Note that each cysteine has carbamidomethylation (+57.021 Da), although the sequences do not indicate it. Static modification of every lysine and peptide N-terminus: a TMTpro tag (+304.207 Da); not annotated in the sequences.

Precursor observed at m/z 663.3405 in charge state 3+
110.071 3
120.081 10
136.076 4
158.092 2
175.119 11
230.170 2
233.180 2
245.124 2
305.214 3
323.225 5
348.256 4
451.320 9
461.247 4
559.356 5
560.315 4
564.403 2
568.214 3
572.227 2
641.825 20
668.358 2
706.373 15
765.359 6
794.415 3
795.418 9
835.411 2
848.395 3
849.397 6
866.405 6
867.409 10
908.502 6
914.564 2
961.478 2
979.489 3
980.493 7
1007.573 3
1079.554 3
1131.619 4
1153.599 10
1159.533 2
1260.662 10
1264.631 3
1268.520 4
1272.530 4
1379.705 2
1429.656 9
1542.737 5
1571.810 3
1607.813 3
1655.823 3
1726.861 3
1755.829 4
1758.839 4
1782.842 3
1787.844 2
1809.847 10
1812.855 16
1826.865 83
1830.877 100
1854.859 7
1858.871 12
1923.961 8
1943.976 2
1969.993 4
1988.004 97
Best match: GAGTDEGCLIEILASR + a sodium ion in place of a proton (+21.982 Da) (site open) (tentative)
Observed mass: 1987.000 Da
Peak labels: y1-NH3 (158.09), y1 (175.12), y2-NH3 (245.12), cleaved tag (305.21), y5 (559.36), y11++ (641.83), b5 (706.37), y8 (914.56), y10 (1131.62), y11-H2O (1264.63), b11 (1429.66), b12 (1542.74), b13 (1655.82), b14 (1726.86), prec (1988.00)

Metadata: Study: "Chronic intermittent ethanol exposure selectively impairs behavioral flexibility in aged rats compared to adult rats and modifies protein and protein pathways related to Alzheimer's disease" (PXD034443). organism=Rattus norvegicus. Proteolysis was carried out with trypsin. Instrument used: Q Exactive HF.